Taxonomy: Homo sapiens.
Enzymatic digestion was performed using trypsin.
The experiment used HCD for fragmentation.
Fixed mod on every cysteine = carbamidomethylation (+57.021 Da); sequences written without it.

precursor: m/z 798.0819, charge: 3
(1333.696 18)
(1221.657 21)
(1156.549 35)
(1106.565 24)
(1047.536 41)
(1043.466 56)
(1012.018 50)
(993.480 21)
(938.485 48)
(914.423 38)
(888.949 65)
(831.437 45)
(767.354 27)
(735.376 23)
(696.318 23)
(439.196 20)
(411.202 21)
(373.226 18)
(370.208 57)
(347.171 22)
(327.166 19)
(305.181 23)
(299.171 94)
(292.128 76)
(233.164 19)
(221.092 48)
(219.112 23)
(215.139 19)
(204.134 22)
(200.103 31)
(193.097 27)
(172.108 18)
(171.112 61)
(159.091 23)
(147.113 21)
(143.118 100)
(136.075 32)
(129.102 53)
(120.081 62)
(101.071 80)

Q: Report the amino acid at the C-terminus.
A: K (lysine).

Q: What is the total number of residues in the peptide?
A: Peptide length = 22 residues.

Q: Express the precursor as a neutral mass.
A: M = (m/z − 1.00728) × 3 = 2391.224 Da.

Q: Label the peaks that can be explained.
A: y1 (147.11), y2 (204.13), y3 (305.18), y8 (993.48), y9 (1106.57), y11 (1333.70), y15(2+) (831.44), y16(2+) (888.95), y17(2+) (938.49), y18(2+) (1012.02), y19(2+) (1047.54), b2 (171.11), b3 (299.17), b4 (370.21), y1-H2O (129.10), a2 (143.12), int(QA-CO) (172.11), int(QA) (200.10), int(AF) (219.11), int(QAF) (347.17), imm. Q (101.07), imm. F (120.08), imm. W (159.09)

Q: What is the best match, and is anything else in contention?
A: AVQAFVDGSAIQVLKEWNMTGK
Reliability: 0.99
Lower-ranked matches: none

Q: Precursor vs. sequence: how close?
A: Against the calculated m/z of 798.0825, the error is -0.8 ppm.